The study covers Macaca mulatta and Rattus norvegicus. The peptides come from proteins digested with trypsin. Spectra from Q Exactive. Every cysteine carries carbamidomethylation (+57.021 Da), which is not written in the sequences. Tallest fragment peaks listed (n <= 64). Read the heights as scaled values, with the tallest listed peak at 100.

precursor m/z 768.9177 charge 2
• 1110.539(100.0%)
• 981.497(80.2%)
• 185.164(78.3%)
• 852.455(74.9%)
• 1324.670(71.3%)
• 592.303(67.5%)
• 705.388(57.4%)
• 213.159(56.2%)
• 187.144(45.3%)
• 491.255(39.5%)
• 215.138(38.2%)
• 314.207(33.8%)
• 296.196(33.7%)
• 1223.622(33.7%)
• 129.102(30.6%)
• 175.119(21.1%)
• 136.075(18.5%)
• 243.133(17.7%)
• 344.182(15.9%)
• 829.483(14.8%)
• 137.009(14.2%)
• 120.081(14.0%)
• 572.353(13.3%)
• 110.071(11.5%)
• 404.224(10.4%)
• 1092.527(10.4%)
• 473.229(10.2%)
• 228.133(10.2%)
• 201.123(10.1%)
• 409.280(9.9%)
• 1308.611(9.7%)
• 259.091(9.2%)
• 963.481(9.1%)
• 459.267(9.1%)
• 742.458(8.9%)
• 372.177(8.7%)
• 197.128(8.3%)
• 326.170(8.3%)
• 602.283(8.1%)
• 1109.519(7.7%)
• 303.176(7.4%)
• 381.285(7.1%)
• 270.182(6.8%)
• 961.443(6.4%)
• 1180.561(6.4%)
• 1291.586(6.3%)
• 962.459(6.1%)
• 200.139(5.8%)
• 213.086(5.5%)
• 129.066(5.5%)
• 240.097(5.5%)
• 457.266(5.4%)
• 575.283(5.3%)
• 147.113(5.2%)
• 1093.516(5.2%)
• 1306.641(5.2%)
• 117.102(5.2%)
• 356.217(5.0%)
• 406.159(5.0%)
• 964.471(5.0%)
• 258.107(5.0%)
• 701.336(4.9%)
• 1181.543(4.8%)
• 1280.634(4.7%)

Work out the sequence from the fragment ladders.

Given a precursor m/z of 768.9177 and a charge of 2+, the neutral mass equals 1535.821 Da.

In the y series, reading runs from the C-terminus and begins at water plus a proton (19.018):
y1 175.119: +156.101 = R
y2 303.176: +128.057 = Q
y3 404.224: +101.048 = T
y4 491.255: +87.031 = S
y5 592.303: +101.048 = T
y6 705.388: +113.085 = L/I
y7 852.455: +147.067 = F
y8 981.497: +129.042 = E
y9 1110.539: +129.042 = E
y10 1223.622: +113.083 = L/I
y11 1324.670: +101.048 = T
Spacing between the final y ion and MH+: 212.16 = tentatively L/I + V, order unknown

From the N-terminus, the b series, with one proton (1.007) as its origin:
b2 213.159: +212.152 = tentatively L/I + V, order unknown
b3 314.207: +101.048 = T

Putting the steps together: [212.152]TLEEFLTSTQR. This is not a full sequence. Read L as L or I.

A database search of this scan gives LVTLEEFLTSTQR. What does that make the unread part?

212.152 Da is LV, whose residues add up to 212.152.
Its calculated mass is 1535.820 Da, and the precursor gives 1535.821.

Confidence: firm, 99%
Peak labels:
* 120.081 = imm(F)
* 175.119 = y1
* 185.164 = a2
* 187.144 = TL-CO internal
* 197.128 = TL-H2O internal
* 201.123 = VT internal
* 213.159 = b2
* 215.138 = TL internal
* 243.133 = LE internal
* 259.091 = EE internal
* 296.196 = b3-H2O
* 303.176 = y2
* 314.207 = b3
* 326.170 = TLE-H2O internal
* 344.182 = TLE internal
* 372.177 = LEE internal
* 404.224 = y3
* 406.159 = EEF internal
* 409.280 = b4-H2O
* 491.255 = y4
* 592.303 = y5
* 705.388 = y6
* 852.455 = y7
* 963.481 = y8-H2O
* 964.471 = y8-NH3
* 981.497 = y8
* 1092.527 = y9-H2O
* 1093.516 = y9-NH3
* 1110.539 = y9
* 1223.622 = y10
* 1324.670 = y11